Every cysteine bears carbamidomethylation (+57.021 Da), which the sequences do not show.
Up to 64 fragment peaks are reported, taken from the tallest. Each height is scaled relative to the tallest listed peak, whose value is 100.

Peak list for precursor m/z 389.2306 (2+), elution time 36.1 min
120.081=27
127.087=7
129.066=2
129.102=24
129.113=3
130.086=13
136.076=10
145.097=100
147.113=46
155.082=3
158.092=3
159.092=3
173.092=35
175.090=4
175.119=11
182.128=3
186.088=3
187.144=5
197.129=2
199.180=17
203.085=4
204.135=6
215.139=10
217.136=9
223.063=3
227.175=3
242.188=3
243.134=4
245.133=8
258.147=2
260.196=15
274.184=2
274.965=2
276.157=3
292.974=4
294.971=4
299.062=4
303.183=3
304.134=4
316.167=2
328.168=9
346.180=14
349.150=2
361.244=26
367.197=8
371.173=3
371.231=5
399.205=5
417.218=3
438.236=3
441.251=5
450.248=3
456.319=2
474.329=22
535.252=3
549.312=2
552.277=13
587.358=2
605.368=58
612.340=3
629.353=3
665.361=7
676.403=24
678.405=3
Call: TAMITLK (0.99)
Matched intensity: 71%; Cleavages seen: 6 of 6; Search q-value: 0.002; Source protein: Vitellogenin domain-containing protein (pum2, A0A8C4GTF6); Location: 2756-2762; Precursor neutral mass: 776.447 Da; Residues whose order the peaks leave open: none
Peaks accounted for: 129.10 y1-H2O; 130.09 y1-NH3; 145.10 a2; 147.11 y1; 155.08 b2-H2O; 173.09 b2; 175.09 internal AM-CO; 187.14 internal IT-CO; 197.13 internal IT-H2O; 203.09 internal AM; 215.14 internal IT; 217.14 internal MI-CO; 242.19 y2-H2O; 245.13 internal MI; 260.20 y2; 303.18 y5++; 304.13 b3; 316.17 internal AMI; 328.17 internal MIT-H2O; 346.18 internal MIT; 361.24 y3; 399.21 b4-H2O; 417.22 b4; 456.32 y4-H2O; 474.33 y4; 587.36 y5-H2O; 605.37 y5; 676.40 y6

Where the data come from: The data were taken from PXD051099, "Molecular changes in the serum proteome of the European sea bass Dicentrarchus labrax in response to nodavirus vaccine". The sample material stems from Dicentrarchus labrax. Recorded for this sample: material: blood serum. Enzyme: trypsin. Analysis was carried out on Orbitrap Exploris 480.